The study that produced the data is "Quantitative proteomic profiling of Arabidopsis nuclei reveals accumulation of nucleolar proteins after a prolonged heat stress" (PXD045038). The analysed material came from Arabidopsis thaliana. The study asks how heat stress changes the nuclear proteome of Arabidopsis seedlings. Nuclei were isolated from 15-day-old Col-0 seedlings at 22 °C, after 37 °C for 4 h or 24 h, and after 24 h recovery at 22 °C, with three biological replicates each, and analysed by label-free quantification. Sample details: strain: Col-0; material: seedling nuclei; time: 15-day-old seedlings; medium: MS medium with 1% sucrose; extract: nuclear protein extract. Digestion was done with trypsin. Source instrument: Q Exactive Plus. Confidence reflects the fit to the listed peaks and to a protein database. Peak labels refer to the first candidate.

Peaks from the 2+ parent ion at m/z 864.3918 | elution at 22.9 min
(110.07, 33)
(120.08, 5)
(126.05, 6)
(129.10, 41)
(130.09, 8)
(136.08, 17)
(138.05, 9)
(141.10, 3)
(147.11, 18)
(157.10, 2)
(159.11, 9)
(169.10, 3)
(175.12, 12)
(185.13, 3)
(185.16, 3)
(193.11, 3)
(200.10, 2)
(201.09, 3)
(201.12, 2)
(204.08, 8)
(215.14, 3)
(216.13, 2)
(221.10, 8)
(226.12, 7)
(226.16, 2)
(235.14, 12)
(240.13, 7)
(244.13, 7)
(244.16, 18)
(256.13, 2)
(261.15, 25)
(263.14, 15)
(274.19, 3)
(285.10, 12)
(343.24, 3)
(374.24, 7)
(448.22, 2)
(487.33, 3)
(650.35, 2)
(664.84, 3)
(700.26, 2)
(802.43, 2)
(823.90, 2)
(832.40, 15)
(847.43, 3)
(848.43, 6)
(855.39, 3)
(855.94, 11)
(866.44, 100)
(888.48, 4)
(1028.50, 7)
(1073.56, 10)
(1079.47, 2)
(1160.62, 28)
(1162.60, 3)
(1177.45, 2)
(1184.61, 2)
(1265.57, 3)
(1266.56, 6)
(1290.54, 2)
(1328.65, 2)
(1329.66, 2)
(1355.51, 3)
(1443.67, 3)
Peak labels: 110.07: Imm-H | 129.10: y1-H2O | 130.09: y1-NH3 | 136.08: Imm-Y | 147.11: y1 | 221.10: b2-CH4SO | 244.13: y2-NH3 | 261.15: y2 | 285.10: b2 | 374.24: y3 | 487.33: y4 | 650.35: y5 | 664.84: y12 2+ | 700.26: b7 | 855.39: p-H2O 2+ | 1028.50: y8 | 1184.61: y10 | 1290.54: b12-CH4SO | 1328.65: y12 | 1329.66: y12 isotope | 1443.67: y13
Peptide call: HM(+15.99)DGSGVNTYM(+31.99)LINK
Confidence: 0.80
Also possible: H(+15.99)MDGSGVNTYM(+31.99)LINK (0.05)
The peaks do not settle the modification site.
Neutral mass: 1726.769 Da